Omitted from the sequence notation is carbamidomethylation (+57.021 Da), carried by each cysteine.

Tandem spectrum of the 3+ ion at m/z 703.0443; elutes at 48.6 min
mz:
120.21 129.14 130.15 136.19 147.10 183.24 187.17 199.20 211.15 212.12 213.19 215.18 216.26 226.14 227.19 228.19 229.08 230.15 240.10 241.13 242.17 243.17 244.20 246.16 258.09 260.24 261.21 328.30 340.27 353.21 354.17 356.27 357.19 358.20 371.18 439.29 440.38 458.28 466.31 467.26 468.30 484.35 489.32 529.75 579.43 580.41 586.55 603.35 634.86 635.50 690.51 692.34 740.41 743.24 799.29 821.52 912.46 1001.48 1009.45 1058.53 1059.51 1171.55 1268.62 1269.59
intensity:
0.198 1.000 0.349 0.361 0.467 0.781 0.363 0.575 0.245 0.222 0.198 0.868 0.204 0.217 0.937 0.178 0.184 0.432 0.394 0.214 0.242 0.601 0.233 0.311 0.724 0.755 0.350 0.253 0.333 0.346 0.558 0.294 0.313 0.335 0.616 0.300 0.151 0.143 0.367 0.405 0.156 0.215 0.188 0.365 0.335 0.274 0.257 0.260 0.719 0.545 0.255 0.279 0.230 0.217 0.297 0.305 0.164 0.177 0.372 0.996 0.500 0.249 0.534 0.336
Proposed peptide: QEILLLEPIGGGFHNGGDLK
Confidence: 0.99
Formula: C95H151N25O29
Intensity explained: 44%
Protein: Por secretion system C-terminal sorting domain-containing protein (SAMN02927916_2389, A0ABY0LQU3)
Protein positions: 136-155
Peak identities: 120.21 [imm. F], 129.14 [y(1)-H2O+], 147.10 [y(1)+], 230.15 [a(2)+], 240.10 [b(2)-H2O+], 242.17 [y(2)-H2O+], 258.09 [b(2)+], 260.24 [y(2)+], 353.21 [b(3)-H2O+], 371.18 [b(3)+], 484.35 [b(4)+], 489.32 [y(5)+], 529.75 [y(11)++], 586.55 [y(12)++], 603.35 [y(6)+], 634.86 [y(13)++], 690.51 [y(14)-H2O++], 692.34 [b(6)-H2O+], 740.41 [y(7)+], 1001.48 [y(10)+], 1058.53 [y(11)+], 1059.51 [y(11)+ isotope], 1171.55 [y(12)+], 1268.62 [y(13)+], 1269.59 [y(13)+ isotope]

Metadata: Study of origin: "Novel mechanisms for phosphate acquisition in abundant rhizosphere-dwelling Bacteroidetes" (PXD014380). Organism of origin: Flavobacterium sp. 316. Sample details: strain: DSM2064 (UW101); treatment: phosphate replete; dose: 1.4 mM KH2PO4; medium: Minimal A medium with glucose. Proteins were subjected to digestion with trypsin. MS/MS acquired on Orbitrap Fusion ETD. Fragments were measured at unit resolution, so match them within 0.5 m/z.